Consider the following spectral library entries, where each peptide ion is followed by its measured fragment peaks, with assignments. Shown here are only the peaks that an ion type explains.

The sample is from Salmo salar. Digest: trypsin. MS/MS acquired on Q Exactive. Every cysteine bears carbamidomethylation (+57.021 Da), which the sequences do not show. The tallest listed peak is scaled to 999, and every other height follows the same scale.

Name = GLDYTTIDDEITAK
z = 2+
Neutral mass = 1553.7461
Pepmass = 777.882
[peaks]
1. 171.113,"804" b2
2. 286.140,"999" b3
3. 319.198,"644" y3
4. 360.102,"312" internal-DDE
5. 432.284,"354" y4
6. 473.188,"196" internal-IDDE
7. 561.326,"214" y5
8. 676.354,"311" y6
9. 791.379,"694" y7
10. 904.458,"565" y8
11. 1005.510,"770" y9
12. 1106.562,"556" y10
13. 1384.660,"69" y12
$$$$
Probability: 99%

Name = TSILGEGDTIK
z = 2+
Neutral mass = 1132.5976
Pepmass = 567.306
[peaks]
1. 189.086,"250" b2
2. 201.123,"173" internal-SI
3. 284.160,"479" b3-H2O
4. 302.170,"113" b3
5. 359.121,"49" internal-GEGD
6. 361.242,"178" y3
7. 533.292,"202" y5
8. 662.335,"117" y6
9. 719.357,"999" y7
10. 814.427,"35" y8-H2O
11. 832.440,"577" y8
12. 945.523,"116" y9
$$$$
Probability: 99%

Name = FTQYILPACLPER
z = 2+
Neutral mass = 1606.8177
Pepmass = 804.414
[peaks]
1. 175.119,"134" y1
2. 227.175,"89" internal-IL
3. 230.113,"87" internal-TQ
4. 277.154,"68" internal-YI
5. 292.128,"67" internal-QY
6. 359.170,"124" b3-H2O
7. 377.182,"99" b3
8. 384.188,"66" y3-NH3
9. 393.176,"68" internal-TQY
10. 401.216,"71" y3
11. 442.212,"55" internal-LPAC
12. 506.259,"19" internal-TQYI
13. 512.250,"47" a4
14. 540.244,"101" b4
15. 635.319,"17" b5-H2O
16. 674.329,"34" y5
17. 745.368,"40" y6
18. 825.386,"28" y7-NH3
19. 842.418,"999" y7
20. 955.501,"472" y8
21. 1068.587,"235" y9
22. 1231.651,"179" y10
$$$$
Probability: 99%

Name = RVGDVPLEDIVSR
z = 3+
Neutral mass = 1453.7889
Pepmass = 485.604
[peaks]
1. 175.119,"170" y1
2. 201.123,"113" internal-DI-CO
3. 229.119,"68" internal-DI
4. 245.124,"60" y2-NH3
5. 262.150,"108" y2
6. 312.676,"49" b6++
7. 340.186,"33" internal-PLE
8. 344.193,"42" y3-NH3
9. 358.162,"61" internal-LED
10. 361.219,"251" y3
11. 411.201,"40" b4-NH3
12. 428.225,"967" b4
13. 455.215,"44" internal-PLED
14. 464.757,"41" y8++
15. 474.303,"290" y4
16. 499.298,"50" a5
17. 527.293,"999" b5
18. 539.277,"13" b10-NH3++
19. 589.330,"377" y5
20. 700.362,"87" y6-H2O
21. 709.436,"149" a7
22. 718.372,"427" y6
23. 737.427,"156" b7
24. 813.446,"16" y7-H2O
25. 831.455,"160" y7
26. 866.469,"18" b8
27. 928.514,"31" y8
28. 981.500,"122" b9
$$$$
Probability: 99%